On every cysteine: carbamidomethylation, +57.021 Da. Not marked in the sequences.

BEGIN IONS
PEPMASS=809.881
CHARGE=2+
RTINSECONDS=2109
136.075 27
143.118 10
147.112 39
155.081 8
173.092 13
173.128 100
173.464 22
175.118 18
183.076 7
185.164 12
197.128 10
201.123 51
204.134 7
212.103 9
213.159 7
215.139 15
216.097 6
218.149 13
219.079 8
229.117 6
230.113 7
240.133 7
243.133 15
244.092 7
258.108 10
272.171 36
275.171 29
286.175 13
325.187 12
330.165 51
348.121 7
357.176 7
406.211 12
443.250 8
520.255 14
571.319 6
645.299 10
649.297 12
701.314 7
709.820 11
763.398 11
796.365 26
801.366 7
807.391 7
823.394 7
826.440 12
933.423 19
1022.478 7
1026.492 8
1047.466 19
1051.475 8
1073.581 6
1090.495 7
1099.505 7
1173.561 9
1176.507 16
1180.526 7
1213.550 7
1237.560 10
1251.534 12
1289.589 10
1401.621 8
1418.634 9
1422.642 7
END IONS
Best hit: SIELENHFENMGAK, very high
Theoretical neutral mass: 1617.7457 Da
Intensity explained: 59%
Backbone bonds with an ion: 12 of 13
Order taken from the database: S1-I2
Fragment matches:
173.128,a2
201.123,b2
330.165,b3
147.112,y1
275.171,y3
796.365,y7
1047.466,y9
933.423,y8
1176.507,y10
215.139,IE-CO internal
243.133,IE internal
520.255,y5
218.149,y2
649.297,y6
406.211,y4
709.820,y12(2+)
1289.589,y11
645.299,y11(2+)
1418.634,y12
443.250,b4
244.092,EN internal
1213.550,b10
701.314,b12(2+)
823.394,b7
801.366,p-NH3(2+)
357.176,LEN internal
1099.505,b9
216.097,EN-CO internal

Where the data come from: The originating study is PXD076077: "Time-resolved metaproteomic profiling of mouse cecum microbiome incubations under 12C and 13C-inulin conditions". enzyme=trypsin. How were the spectra acquired? On Orbitrap Fusion, using HCD.